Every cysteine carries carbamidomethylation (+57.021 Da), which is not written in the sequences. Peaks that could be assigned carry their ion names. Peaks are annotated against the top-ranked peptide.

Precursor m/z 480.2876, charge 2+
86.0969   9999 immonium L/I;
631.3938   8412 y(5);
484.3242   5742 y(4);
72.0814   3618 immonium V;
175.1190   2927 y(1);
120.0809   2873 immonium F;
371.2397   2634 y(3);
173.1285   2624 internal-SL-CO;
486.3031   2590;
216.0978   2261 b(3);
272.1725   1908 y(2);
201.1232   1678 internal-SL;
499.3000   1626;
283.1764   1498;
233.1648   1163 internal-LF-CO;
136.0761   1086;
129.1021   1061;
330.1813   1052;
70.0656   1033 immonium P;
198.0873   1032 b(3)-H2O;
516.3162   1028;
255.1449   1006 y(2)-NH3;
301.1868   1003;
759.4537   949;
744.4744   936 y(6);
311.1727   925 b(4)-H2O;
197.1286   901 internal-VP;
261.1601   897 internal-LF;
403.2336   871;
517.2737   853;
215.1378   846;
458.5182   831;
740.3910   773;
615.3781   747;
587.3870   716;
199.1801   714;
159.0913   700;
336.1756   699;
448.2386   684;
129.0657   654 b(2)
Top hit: AGSLFIVPR
Match probability: 0.99
Modified residues: none
Molecular formula: C45H74N12O11
Precursor error: +0.7 ppm
Matched intensity: 72%
Cleavages seen: 7 of 8
Order not shown by the fragments: A1-G2

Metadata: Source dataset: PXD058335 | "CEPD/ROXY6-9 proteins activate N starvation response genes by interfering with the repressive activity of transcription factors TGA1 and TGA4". Material from Arabidopsis thaliana was analysed. The sample: strain: Col-0; material: root; treatment: biotin 150 µM, 1 h; extract: streptavidin pull-down of biotinylated proteins. Proteins were digested with trypsin. Source instrument: Q Exactive HF. The software merged each recognised isotope cluster into one peak at charge 1.